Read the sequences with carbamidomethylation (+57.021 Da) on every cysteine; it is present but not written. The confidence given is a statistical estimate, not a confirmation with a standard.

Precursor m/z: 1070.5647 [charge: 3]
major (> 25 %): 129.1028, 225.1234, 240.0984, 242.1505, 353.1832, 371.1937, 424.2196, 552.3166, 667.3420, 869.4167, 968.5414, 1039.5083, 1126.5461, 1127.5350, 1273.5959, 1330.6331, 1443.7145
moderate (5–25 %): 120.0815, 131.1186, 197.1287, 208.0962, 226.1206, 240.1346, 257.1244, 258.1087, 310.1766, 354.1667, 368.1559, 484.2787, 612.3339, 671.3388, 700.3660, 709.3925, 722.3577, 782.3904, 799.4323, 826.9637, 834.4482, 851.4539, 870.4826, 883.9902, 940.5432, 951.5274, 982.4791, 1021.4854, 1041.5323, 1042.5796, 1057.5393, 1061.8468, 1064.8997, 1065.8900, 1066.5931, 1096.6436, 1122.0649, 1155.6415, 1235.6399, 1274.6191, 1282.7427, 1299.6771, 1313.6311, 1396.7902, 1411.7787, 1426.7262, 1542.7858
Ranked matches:
1) LQEIQKEVKSVEQQVIGFSGLSDDKNYK (prob. 99%)
Molecular formula: C141H229N37O48
Precursor error: +3.3 ppm
Share of listed intensity explained: 78%
Source protein: BAG family molecular chaperone regulator 5 (BAG5, Q9UL15)
Position in protein: 13-40
Organism: Homo sapiens
Observed mass: 3208.672 Da
Fragment assignments: 120.08 -> imm F, 129.10 -> y1-H2O, 225.12 -> b2-NH3, 240.10 -> internal QE-H2O, 242.15 -> b2, 257.12 -> internal QQ, 258.11 -> internal QE, 310.18 -> y2, 353.18 -> b3-H2O, 354.17 -> b3-NH3, 371.19 -> b3, 424.22 -> y3, 484.28 -> b4, 552.32 -> y4, 612.33 -> b5, 667.34 -> y5, 722.36 -> y13++, 834.45 -> b14++, 851.45 -> b7-H2O, 883.99 -> b15++, 940.54 -> b16++, 951.53 -> b8-NH3, 968.54 -> b8, 982.48 -> y8, 1021.49 -> y9-H2O, 1039.51 -> y9, 1042.58 -> b18++, 1057.54 -> y19++, 1064.90 -> p-NH3+++, 1096.64 -> b9, 1126.55 -> y10, 1235.64 -> y22++, 1273.60 -> y11, 1282.74 -> b11, 1299.68 -> y23++, 1330.63 -> y12, 1411.78 -> b12, 1443.71 -> y13, 1542.79 -> y14

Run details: Taxon: Homo sapiens. Digestion protease: trypsin. Fragmentation mode: HCD.